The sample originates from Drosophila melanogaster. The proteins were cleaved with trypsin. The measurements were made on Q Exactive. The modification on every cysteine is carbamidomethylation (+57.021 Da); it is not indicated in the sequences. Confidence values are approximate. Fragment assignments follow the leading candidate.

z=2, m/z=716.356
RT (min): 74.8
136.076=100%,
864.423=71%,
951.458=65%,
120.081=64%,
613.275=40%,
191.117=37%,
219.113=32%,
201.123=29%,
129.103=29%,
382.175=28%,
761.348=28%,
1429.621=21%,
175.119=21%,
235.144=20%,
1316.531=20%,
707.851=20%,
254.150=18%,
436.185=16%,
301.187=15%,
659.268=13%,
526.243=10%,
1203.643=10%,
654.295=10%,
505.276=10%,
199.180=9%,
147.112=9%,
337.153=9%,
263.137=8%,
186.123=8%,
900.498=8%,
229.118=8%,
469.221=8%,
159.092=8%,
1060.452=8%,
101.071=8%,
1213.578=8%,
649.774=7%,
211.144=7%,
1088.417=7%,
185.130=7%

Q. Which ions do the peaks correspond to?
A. y1 (147.112) | y3 (436.185) | y5 (654.295) | y7 (864.423) | y8 (951.458) | b2 (219.113) | b3 (382.175) | y1-H2O (129.103) | a2 (191.117) | int. PL (211.144) | int. YV-CO (235.144) | int. YV (263.137) | immonium F (120.081) | immonium Y (136.076)

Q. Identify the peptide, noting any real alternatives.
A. AFYVSPLFACEK
Assignment confidence: 90%
Runners-up: none

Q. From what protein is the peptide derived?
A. AT14039p (Pykl4, Q9VVH0), residues 555 to 566.

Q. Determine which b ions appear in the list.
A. b2 and b3.

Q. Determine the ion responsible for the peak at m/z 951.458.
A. The ion observed at m/z 951.458 is y8. It represents the last 8 residues (SPLFACEK), charge 1+.

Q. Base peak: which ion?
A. m/z 136.076 corresponds to immonium Y, i.e. the immonium ion of tyrosine.